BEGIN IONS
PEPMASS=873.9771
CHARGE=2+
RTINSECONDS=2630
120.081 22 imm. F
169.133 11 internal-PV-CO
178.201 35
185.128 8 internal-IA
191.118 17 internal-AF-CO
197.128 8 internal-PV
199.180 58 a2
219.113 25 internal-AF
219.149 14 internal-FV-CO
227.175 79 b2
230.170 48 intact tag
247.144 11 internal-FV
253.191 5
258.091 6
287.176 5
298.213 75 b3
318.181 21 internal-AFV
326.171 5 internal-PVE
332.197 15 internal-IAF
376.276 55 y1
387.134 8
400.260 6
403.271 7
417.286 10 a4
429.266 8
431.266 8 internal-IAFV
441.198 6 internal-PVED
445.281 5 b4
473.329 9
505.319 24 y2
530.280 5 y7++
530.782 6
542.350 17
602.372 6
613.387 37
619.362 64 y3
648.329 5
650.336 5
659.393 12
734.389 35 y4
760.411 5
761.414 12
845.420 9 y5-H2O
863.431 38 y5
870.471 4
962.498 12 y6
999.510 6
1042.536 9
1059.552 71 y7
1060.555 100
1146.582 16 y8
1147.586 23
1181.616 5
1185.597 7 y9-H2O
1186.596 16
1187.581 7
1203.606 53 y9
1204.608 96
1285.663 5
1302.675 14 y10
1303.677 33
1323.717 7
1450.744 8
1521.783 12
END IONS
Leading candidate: IIAFVGSPVEDNEK[TMT6plex] 0.99
Mods: a TMT 6/10/11-plex tag on K14 | Molecular formula: C76[13C]4H128N17[15N]O25 | Explained intensity: 62% | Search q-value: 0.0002 | Organism: Mus musculus | Precursor neutral mass: 1745.940 Da

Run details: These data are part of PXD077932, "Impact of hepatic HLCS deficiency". Taxon: Mus musculus. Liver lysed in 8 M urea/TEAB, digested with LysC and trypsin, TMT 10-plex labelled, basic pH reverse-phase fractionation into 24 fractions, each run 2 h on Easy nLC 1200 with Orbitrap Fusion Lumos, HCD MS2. The sample: run type: fraction series; material: liver; genotype: Hlcs floxed; time: 24 h fasted; tmt mix: eGFP-injected control and iCre-injected Hlcs liver knockout; fraction: 2. Digestion of the proteins employed trypsin. The fragmentation method was HCD, and the measurements were made on Orbitrap Fusion Lumos.